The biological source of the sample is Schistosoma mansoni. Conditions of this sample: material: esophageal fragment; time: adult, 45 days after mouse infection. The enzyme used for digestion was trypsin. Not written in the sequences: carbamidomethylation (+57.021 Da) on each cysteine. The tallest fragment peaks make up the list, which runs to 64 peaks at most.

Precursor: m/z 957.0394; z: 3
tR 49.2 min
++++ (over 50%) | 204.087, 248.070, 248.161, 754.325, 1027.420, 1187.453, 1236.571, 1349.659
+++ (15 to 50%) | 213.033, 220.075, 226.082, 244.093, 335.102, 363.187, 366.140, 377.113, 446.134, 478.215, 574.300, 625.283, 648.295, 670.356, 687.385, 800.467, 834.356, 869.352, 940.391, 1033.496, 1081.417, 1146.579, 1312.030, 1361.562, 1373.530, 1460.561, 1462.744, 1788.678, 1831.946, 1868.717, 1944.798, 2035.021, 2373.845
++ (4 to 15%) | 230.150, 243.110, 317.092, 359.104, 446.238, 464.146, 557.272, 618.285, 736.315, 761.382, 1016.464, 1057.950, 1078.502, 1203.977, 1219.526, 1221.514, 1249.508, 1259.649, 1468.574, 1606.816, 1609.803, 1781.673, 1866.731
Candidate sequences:
  SCSECMGIRPACSWCSADEFDDTK 99%
Calculated mass: 2868.0918 Da; Error: +1.6 ppm; Matched intensity: 51%; Cleavages seen: 18 of 23
Matched peaks: y2 = 248.16; y9 = 1027.42; b2 = 248.07; y10 = 1187.45; y6 = 754.33; y7 = 869.35; b9 = 1081.42; y5 = 625.28; y8 = 940.39; y3 = 363.19; a2 = 220.08; y4 = 478.22; y15 = 1788.68; CSE internal = 377.11; b4-18 = 446.13; y12 = 1460.56; y11 = 1373.53; y16 = 1944.80; b3 = 335.10; y2-18 = 230.15; y18^2 = 1057.95; b3-18 = 317.09; b11 = 1249.51; a11 = 1221.51; y6-18 = 736.32; CSE-18 internal = 359.10; b4 = 464.15